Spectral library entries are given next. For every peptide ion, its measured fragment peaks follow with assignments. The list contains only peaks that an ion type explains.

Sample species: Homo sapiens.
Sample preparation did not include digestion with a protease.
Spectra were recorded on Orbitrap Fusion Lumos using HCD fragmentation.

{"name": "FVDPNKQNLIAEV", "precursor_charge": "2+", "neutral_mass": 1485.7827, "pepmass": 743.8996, "mzs": [120.081,173.092,185.128,201.087,219.149,229.118,247.129,247.144,318.166,340.198,362.171,472.235,520.264,528.777,582.300,695.383,829.420,943.463,1039.522,1056.547,1125.625,1152.606,1169.631,1240.661], "intensities": [0.710,0.375,0.117,0.919,0.986,1.000,0.188,0.480,0.214,0.128,0.501,0.391,0.116,0.372,0.114,0.447,0.148,0.566,0.151,0.911,0.264,0.119,0.314,0.311], "label": ["imm(F)","internal AE-CO","internal IA","internal AE","a2+","y2-H2O+","y2+","b2+","y3+","internal PNK","b3+","b8++","b9-NH3++","b9++","internal PNKQN","internal PNKQNL","b7+","b8+","b9-NH3+","b9+","y10+","b10-NH3+","b10+","b11+"]}
Probability: 99%